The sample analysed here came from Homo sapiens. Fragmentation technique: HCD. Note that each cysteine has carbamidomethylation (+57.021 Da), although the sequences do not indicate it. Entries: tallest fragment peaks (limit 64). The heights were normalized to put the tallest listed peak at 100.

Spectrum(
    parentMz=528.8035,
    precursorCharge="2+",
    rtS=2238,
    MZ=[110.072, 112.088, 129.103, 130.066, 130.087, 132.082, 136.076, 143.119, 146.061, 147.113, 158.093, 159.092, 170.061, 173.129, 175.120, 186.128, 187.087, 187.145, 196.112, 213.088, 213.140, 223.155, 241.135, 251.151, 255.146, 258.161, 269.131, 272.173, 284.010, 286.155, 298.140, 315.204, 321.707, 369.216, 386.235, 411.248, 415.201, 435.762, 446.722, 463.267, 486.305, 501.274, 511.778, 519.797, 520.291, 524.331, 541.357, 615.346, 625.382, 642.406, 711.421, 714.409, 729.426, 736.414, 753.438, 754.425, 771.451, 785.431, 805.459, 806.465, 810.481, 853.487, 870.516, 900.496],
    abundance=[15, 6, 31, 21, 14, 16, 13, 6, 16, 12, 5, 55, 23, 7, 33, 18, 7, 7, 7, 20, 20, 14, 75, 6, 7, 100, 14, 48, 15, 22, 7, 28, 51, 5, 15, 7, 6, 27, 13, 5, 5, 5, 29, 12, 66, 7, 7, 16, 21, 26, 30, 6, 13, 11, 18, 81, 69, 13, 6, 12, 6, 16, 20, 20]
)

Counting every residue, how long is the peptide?
Its length is 8 residues.

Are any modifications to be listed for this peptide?
No, there is none to report.

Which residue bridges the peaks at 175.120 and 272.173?
The separation is 97.053, consistent with proline (P) at residue mass 97.053.

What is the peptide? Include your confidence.
* WVETLRPR (confidence 99%)

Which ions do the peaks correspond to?
175.120 (y1), 272.173 (y2), 541.357 (y4), 642.406 (y5), 321.707 (y5++), 771.451 (y6), 870.516 (y7), 435.762 (y7++), 286.155 (b2), 415.201 (b3), 785.431 (b6), 158.093 (y1-NH3), 255.146 (y2-NH3), 411.248 (y3-NH3), 524.331 (y4-NH3), 625.382 (y5-NH3), 753.438 (y6-H2O), 754.425 (y6-NH3), 853.487 (y7-NH3), 258.161 (a2), 519.797 (prec-H2O++), 520.291 (prec-NH3++), 112.088 (immonium R-NH3), 159.092 (immonium W)

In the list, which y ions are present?
y1, y2, y4, y5, y6 and y7.

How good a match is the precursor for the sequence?
Using the theoretical m/z of 528.8011, one obtains an error of +4.6 ppm.

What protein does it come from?
Protein Wnt-3a (WNT3A, P56704), residues 252 to 259.

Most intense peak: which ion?
The ion a2 accounts for m/z 258.161: the first 2 residues (WV), charge 1+, minus CO.